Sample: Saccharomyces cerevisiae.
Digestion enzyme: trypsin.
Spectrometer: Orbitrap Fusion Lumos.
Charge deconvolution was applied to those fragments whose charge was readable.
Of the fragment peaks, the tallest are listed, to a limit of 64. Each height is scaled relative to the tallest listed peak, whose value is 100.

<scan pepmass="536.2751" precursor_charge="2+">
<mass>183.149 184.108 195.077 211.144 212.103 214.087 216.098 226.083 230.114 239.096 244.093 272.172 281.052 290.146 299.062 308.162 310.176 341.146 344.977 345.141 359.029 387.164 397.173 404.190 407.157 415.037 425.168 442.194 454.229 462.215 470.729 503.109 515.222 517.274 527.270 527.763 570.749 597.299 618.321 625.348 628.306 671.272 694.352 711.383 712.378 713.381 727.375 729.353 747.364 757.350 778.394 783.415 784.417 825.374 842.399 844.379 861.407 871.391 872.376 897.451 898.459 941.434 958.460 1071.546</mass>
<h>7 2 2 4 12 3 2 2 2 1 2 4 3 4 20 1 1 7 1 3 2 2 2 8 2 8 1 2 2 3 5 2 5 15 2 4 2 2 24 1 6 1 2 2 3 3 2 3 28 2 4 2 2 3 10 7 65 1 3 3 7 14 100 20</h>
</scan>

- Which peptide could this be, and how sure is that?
  LPNETINDR
Est. probability: 99%
Other contenders: nothing close

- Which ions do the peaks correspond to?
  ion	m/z
a2	183.149
internal PN-CO	184.108
b2	211.144
internal PN	212.103
internal NE-CO	216.098
internal NE-H2O	226.083
internal NE	244.093
y2	290.146
b3-NH3	308.162
internal PNE	341.146
internal NET	345.141
y3-NH3	387.164
y3	404.190
internal PNET	442.194
b4	454.229
y8-H2O^2	470.729
y4	517.274
parent-H2O^2	527.270
parent-NH3^2	527.763
y5	618.321
y6-H2O	729.353
y6	747.364
y7-NH3	844.379
y7	861.407
y8-NH3	941.434
y8	958.460
parent	1071.546